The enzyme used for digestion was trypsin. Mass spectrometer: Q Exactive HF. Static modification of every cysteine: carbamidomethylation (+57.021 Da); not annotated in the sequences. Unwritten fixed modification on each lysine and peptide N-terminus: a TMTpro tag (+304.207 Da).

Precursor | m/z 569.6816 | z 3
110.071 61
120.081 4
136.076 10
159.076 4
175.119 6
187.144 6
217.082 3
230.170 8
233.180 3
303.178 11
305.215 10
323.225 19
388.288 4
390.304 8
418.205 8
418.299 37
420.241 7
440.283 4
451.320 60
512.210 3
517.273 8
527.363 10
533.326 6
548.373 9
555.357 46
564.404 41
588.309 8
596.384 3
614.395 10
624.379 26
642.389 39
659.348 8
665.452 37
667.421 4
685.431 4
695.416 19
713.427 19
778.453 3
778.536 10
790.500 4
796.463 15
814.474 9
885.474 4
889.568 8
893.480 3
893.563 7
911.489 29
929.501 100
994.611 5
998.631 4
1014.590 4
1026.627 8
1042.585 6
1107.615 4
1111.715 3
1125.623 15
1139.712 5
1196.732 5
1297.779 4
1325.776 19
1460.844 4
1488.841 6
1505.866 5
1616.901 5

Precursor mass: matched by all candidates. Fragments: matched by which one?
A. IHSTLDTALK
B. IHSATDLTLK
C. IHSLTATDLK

B
Match counts for b and y ions: 6 for A, 14 for B and 6 for C.

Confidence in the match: 99%
Fragment matches:
- y1, 451.32
- y2, 564.40
- y3, 665.45
- y4, 778.54
- y5, 893.56
- y6, 994.61
- y7++, 533.33
- b1, 418.30
- b2, 555.36
- b3, 642.39
- b4, 713.43
- b5, 814.47
- b6, 929.50
- b7, 1042.59
- b3-H2O, 624.38
- b4-H2O, 695.42
- b5-H2O, 796.46
- b6-H2O, 911.49
- b8-H2O, 1125.62
- a1, 390.30
- a2, 527.36
- a3, 614.40
- a4, 685.43
- a7, 1014.59
- internal SA, 159.08
- internal TD, 217.08
- immonium H, 110.07
- tag ion, 305.22